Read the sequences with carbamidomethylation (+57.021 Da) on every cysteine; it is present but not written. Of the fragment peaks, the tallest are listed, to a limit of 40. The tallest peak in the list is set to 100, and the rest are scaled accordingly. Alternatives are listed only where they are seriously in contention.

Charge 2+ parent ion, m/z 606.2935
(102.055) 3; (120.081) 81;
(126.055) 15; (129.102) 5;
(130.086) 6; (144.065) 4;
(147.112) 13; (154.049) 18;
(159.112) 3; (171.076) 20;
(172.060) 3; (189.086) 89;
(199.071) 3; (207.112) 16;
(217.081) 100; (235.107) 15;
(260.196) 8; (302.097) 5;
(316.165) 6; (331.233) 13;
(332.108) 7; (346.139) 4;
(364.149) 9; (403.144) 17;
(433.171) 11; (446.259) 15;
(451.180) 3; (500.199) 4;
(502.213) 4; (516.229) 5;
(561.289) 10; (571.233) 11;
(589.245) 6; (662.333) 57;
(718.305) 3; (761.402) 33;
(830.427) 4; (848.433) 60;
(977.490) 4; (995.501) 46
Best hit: SEFSVTDDAIK
Match confidence: 99%
Modifications: none | Molecular formula: C52H82N12O21 | Precursor mass error: +0.6 ppm | Matched intensity: 86% | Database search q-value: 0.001 | From protein: Proliferation-associated protein A (prlA, Q1ZXG4) | Protein positions: 348-358 | Taxon: Dictyostelium discoideum | Neutral mass: 1210.572 Da | Order not fixed by the main ion series: S1-E2
Assigned peaks: 102.055 (immonium E), 120.081 (immonium F), 129.102 (y1-H2O), 130.086 (y1-NH3), 147.112 (y1), 189.086 (a2), 199.071 (b2-H2O), 207.112 (int(FS-CO)), 217.081 (b2), 235.107 (int(FS)), 260.196 (y2), 302.097 (int(DDA)), 331.233 (y3), 332.108 (int(TDD)), 346.139 (b3-H2O), 364.149 (b3), 403.144 (int(TDDA)), 433.171 (b4-H2O), 446.259 (y4), 451.180 (b4), 561.289 (y5), 662.333 (y6), 761.402 (y7), 830.427 (y8-H2O), 848.433 (y8), 977.490 (y9-H2O), 995.501 (y9)

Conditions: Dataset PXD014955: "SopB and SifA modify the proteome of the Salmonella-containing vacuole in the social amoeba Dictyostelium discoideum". Species listed for the study: Dictyostelium discoideum and Salmonella enterica subsp. enterica serovar Typhimurium str. 14028S. Cleaved with trypsin. Instrument used: Q Exactive. Fragmentation used: HCD.